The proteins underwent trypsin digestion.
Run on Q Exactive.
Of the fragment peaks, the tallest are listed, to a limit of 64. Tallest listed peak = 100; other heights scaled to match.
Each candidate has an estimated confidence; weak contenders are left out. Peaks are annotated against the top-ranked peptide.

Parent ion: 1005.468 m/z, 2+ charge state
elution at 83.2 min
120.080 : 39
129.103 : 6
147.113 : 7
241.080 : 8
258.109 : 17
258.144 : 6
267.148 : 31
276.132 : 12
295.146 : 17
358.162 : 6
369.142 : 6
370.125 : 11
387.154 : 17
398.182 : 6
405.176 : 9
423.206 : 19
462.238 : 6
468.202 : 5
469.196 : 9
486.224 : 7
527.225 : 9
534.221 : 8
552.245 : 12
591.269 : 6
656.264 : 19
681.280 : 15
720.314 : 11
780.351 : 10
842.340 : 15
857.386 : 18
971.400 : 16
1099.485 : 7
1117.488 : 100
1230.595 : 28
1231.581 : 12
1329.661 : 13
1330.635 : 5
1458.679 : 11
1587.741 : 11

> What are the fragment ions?
imm F (120.080) | y1-H2O (129.103) | y1 (147.113) | int. QE (258.109) | y2-H2O (258.144) | a2 (267.148) | b2 (295.146) | int. EEV (358.162) | int. QEE-H2O (369.142) | int. QEE (387.154) | int. PYH (398.182) | int. FQE (405.176) | b3 (423.206) | y3 (462.238) | int. QEEV (486.224) | int. PYHE (527.225) | int. FQEE (534.221) | b4 (552.245) | y4 (591.269) | b5 (681.280) | y5 (720.314) | b6 (780.351) | y6 (857.386) | y8-H2O (1099.485) | y8 (1117.488) | y9 (1230.595) | y10 (1329.661) | y11 (1458.679) | y12 (1587.741)

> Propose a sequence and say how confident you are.
FFQEEVIPYHEEWEK (99%)

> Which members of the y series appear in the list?
y1, y3, y4, y5, y6, y8, y9, y10, y11 and y12.

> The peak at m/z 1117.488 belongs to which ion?
m/z 1117.488 is labelled y8, which refers to the last 8 residues (PYHEEWEK), charge 1+.